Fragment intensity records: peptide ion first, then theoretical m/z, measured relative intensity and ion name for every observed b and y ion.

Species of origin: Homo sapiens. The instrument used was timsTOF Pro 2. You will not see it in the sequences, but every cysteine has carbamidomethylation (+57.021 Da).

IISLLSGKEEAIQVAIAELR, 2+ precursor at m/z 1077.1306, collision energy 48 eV
```
288.203 66% "y2"
427.292 67% "b4"
488.283 48% "y4"
540.376 48% "b5"
601.367 12% "y5"
627.408 32% "b6"
672.404 27% "y6"
684.429 34% "b7"
771.472 12% "y7"
812.524 48% "b8"
899.531 100% "y8"
941.567 31% "b9"
1070.609 12% "b10"
1083.652 15% "y10"
1212.695 12% "y11"
1254.730 73% "b12"
1341.737 34% "y12"
1481.857 30% "b14"
1526.854 48% "y14"
1613.886 59% "y15"
```

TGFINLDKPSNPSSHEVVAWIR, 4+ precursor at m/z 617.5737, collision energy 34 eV
```
288.203 30% "y2"
306.145 30% "b3"
474.282 11% "y3"
505.283 16% "y8++"
545.319 67% "y4"
548.799 46% "y9++"
592.315 46% "y10++"
640.841 27% "y11++"
644.388 67% "y5"
697.862 26% "y12++"
743.456 26% "y6"
761.383 25% "b7"
789.905 11% "y14++"
872.499 26% "y7"
1009.558 100% "y8"
1096.590 24% "y9"
1183.616 31% "y21++"
1183.622 25% "y10"
1280.675 12% "y11"
```

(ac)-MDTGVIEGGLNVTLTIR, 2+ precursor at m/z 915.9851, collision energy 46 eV
```
289.085 9% "b2"
389.251 71% "y3"
390.133 28% "b3"
447.154 100% "b4"
502.335 50% "y4"
546.223 39% "b5"
603.382 46% "y5"
659.307 24% "b6"
702.451 30% "y6"
788.349 17% "b7"
816.494 39% "y7"
902.392 18% "b9"
929.578 22% "y8"
986.599 40% "y9"
1043.621 42% "y10"
1172.663 8% "y11"
1228.588 8% "b12"
1285.747 20% "y12"
```

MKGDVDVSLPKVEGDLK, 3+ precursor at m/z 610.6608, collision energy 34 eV
```
260.197 38% "y2"
443.256 59% "y8++"
499.798 74% "y9++"
531.260 51% "b5"
543.314 100% "y10++"
561.288 53% "y5"
585.813 24% "b11++"
650.361 76% "y12++"
660.356 71% "y6"
757.409 66% "y14++"
785.920 13% "y15++"
832.387 11% "b8"
885.504 54% "y8"
1085.620 39% "y10"
```

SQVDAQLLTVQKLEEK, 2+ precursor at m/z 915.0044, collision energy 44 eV
```
216.098 82% "b2"
276.155 100% "y2"
315.166 78% "b3"
405.198 38% "y3"
430.193 89% "b4"
501.230 58% "b5"
518.282 15% "y4"
629.289 17% "b6"
646.377 35% "y5"
742.373 55% "b7"
774.436 98% "y6"
855.457 17% "b8"
873.504 32% "y7"
956.505 55% "b9"
974.552 89% "y8"
1087.636 31% "y9"
1200.720 42% "y10"
1311.727 37% "b12"
1328.778 22% "y11"
1399.816 34% "y12"
1514.842 69% "y13"
1553.853 34% "b14"
1613.911 54% "y14"
```

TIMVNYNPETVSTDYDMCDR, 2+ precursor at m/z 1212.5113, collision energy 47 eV
```
215.139 65% "b2"
445.248 25% "b4"
450.177 12% "y3"
559.291 24% "b5"
581.217 100% "y4"
836.397 59% "b7"
859.307 26% "y6"
974.334 32% "y7"
1162.414 59% "y9"
1261.482 88% "y10"
1262.609 11% "b11"
1588.625 27% "y13"
```

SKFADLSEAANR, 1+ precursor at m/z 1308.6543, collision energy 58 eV
```
431.236 46% "y4"
647.311 89% "y6"
760.395 100% "y7"
875.422 74% "y8"
946.459 19% "y9"
1093.527 63% "y10"
1221.622 24% "y11"
```